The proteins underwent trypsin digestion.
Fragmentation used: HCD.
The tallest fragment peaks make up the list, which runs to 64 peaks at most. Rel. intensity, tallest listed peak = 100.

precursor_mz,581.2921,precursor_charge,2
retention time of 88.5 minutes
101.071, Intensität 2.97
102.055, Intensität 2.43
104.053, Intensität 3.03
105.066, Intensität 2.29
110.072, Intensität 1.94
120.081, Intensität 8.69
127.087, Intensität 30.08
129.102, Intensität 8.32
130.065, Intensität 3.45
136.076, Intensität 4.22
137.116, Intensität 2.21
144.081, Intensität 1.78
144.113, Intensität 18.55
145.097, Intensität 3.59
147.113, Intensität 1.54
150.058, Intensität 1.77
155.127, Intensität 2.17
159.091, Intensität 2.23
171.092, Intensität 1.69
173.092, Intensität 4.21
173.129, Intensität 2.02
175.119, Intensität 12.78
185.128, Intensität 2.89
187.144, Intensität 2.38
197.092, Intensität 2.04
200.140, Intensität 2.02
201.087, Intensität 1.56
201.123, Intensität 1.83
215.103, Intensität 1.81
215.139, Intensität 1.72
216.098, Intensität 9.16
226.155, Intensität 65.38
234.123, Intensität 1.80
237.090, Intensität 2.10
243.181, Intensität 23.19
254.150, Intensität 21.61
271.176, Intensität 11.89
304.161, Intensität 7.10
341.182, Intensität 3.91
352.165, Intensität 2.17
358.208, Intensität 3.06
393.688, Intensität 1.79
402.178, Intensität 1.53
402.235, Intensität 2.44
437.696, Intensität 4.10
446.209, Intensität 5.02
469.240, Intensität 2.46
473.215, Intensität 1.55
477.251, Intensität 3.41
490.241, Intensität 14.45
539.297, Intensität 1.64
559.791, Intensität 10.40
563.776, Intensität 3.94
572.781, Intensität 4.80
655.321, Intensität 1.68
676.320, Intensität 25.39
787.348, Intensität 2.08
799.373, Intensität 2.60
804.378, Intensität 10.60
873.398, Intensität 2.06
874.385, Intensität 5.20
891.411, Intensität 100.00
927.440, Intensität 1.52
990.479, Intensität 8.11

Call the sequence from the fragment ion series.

From precursor m/z 581.2921 and charge 2+, the neutral mass comes to 1160.570 Da.

The y series goes from the C-terminus, and its starting value is water plus a proton (19.018):
y1 175.119: +156.101 = R
y2 304.161: +129.042 = E
y3 490.241: +186.080 = W
y4 676.320: +186.079 = W
y5 804.378: +128.058 = Q
y6 891.411: +87.033 = S
y7 990.479: +99.068 = V
Final y -> MH+: 171.10 = K with the terminal +43.01

b series | from N-terminus | start H+ (1.007):
b? 271.176: +270.169 = an unresolved gap
b? 358.208: +87.032 = S

Peptide match [Carbamyl]-KVSQWWER; calc. mass 1160.573 Da.

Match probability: 0.98
Fragment assignments: 101.071: imm Q, 102.055: imm E, 144.113: a1, 159.091: imm W, 175.119: y1, 216.098: internal SQ, 243.181: a2, 254.150: b2-17, 271.176: b2, 304.161: y2, 341.182: b3-17, 358.208: b3, 393.688: y5-18^2, 402.178: internal SQW, 437.696: y6-17^2, 446.209: y6^2, 469.240: b4-17, 473.215: y3-17, 490.241: y3, 572.781: precursor-17^2, 655.321: b5-17, 676.320: y4, 787.348: y5-17, 804.378: y5, 873.398: y6-18, 874.385: y6-17, 891.411: y6, 990.479: y7